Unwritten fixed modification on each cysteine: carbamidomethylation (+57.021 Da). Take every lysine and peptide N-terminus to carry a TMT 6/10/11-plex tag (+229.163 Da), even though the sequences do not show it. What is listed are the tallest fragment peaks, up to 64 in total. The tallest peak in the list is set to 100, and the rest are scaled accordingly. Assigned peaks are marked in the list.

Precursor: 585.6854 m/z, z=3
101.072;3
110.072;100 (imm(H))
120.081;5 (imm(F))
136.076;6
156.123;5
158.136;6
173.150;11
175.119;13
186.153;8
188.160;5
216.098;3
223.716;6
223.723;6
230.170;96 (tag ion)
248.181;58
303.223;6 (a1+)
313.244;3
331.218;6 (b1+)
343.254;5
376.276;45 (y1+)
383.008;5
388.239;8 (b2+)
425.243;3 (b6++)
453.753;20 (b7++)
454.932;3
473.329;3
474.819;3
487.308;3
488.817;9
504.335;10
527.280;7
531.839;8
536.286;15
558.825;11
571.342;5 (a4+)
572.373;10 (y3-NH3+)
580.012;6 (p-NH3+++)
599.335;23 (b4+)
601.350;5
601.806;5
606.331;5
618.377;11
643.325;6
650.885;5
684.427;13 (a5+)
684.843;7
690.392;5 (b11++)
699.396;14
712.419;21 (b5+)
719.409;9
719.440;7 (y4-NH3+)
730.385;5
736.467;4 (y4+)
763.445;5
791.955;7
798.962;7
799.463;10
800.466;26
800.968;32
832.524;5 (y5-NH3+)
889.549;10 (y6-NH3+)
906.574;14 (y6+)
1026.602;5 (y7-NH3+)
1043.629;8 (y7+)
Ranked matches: {"TGPNLHGLFGRK": 0.99}
PTMs: only the fixed ones | Error: -0.8 ppm | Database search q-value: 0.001

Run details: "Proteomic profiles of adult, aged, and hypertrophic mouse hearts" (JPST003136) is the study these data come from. Biological source: Mus musculus. Experimental condition: strain: C57BL/6J; material: heart left ventricle. The proteins underwent trypsin digestion. The measurements used Q Exactive as the mass spectrometer and HCD for fragmentation.